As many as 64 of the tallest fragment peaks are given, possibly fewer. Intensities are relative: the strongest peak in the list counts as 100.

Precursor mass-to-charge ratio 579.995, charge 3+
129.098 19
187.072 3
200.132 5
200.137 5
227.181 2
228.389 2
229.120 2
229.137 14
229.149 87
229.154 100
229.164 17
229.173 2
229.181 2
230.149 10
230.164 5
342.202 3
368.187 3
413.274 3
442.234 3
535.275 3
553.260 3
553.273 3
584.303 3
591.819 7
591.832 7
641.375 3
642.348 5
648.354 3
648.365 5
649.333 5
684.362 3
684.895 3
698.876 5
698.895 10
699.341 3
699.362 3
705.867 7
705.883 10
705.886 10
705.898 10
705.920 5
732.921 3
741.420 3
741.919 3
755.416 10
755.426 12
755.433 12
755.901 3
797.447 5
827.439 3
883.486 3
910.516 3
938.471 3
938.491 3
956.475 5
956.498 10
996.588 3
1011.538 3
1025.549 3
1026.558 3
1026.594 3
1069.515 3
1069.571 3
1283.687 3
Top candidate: GEAKPTDKEIIIDVPL
Chance of being right: 99%
PTMs: none
Chemical formula: C78H132N18O26
Calculated mass: 1736.9560 Da
Matched intensity: 33%
Cleavages seen: 10 of 15
Protein match: Photosystem I reaction center subunit III, chloroplastic (PSAF, P12356)
Position in protein: 176-191
Species: Chlamydomonas reinhardtii
Neutral mass: 1736.963 Da
Residues whose order the peaks leave open: G1-E2, A3-T6, P15-L16
Fragment assignments: 187.07 -> b2, 229.15 -> y2, 342.20 -> int. IID, 368.19 -> b4-H2O, 442.23 -> int. KPTD, 535.28 -> b10(2+), 584.30 -> b6, 591.82 -> b11(2+), 648.37 -> b12(2+), 684.36 -> int. PTDKEI, 699.34 -> b7, 705.88 -> b13(2+), 755.42 -> b14(2+), 827.44 -> b8, 938.47 -> b9-H2O, 956.48 -> b9, 1069.57 -> b10

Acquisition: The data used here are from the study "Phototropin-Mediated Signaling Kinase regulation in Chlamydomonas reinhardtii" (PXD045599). Source species: Chlamydomonas reinhardtii. The protease used was trypsin. The measurements were made on TripleTOF 5600.